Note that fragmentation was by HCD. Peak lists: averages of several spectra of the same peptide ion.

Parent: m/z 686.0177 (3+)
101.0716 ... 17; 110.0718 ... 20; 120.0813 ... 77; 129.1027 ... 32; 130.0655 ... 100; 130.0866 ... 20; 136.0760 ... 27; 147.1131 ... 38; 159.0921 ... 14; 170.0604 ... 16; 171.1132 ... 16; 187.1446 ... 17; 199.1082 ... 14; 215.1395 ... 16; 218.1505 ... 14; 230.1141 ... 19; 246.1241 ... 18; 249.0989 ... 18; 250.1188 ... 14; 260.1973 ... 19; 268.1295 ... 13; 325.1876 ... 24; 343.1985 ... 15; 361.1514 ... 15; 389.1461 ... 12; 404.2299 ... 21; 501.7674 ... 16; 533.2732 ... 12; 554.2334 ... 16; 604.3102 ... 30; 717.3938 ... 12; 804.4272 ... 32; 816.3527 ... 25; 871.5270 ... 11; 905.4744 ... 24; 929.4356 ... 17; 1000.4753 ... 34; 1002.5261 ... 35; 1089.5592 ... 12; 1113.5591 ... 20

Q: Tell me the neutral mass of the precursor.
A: The value is 2055.031 Da, the product of (m/z − 1.00728) and 3.

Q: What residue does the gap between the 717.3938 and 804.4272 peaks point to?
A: The observed gap, 87.0334, agrees with the residue mass of serine (S), 87.0320.

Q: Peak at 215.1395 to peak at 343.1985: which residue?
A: gap=128.0590; residue=glutamine (Q); residue mass=128.0586

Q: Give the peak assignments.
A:
101.0716 immonium Q
120.0813 immonium F
129.1027 y(1)-18
130.0866 y(1)-17
136.0760 immonium Y
147.1131 y(1)
159.0921 immonium W
171.1132 int PT-28
187.1446 a(2)
199.1082 int PT
215.1395 b(2)
218.1505 y(2)
230.1141 int TQ
325.1876 b(3)-18
343.1985 b(3)
404.2299 y(3)
501.7674 y(9)(2+)
533.2732 y(4)
604.3102 y(5)
717.3938 y(6)
804.4272 y(7)
905.4744 y(8)
1002.5261 y(9)
1089.5592 y(10)

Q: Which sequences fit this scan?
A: ITQVNYTFSPTSIAEWAK, probability 0.99

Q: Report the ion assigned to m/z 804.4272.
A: The signal at m/z 804.4272 is annotated y(7): the last 7 residues (SIAEWAK), charge 1+.